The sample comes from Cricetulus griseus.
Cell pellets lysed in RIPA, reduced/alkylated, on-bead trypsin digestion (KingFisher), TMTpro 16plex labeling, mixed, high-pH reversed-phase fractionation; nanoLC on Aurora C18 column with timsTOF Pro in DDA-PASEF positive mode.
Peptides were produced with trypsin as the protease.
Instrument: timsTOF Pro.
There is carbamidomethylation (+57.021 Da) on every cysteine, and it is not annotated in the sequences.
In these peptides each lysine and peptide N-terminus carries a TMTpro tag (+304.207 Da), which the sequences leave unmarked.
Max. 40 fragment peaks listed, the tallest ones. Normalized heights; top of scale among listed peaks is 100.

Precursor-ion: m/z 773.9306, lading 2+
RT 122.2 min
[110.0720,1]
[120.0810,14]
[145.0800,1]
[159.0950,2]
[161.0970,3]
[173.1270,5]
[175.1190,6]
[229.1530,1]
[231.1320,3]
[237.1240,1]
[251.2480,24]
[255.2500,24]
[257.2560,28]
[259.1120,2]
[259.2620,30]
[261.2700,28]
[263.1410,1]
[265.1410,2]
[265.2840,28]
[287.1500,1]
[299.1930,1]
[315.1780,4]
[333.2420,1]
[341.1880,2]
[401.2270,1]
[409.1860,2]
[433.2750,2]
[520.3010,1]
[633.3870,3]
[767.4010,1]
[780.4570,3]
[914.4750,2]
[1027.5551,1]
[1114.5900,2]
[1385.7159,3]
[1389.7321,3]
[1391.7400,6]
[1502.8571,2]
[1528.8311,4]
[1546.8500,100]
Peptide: QSLFFGSLTSR, strong
Mods: only the fixed ones
Molecular formula: C64[13C]7H112N16[15N]2O20
Mass error: -0.6 ppm
Intensity explained: 39%
Bond coverage: 5 of 10
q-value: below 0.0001
Measured neutral mass: 1545.847 Da
Order taken from the database: F5-S10
Marked peaks:
175.1190 → y1
767.4010 → y7
914.4750 → y8
1027.5551 → y9
1114.5900 → y10
433.2750 → b1
520.3010 → b2
633.3870 → b3
780.4570 → b4
1546.8500 → p
120.0810 → imm. F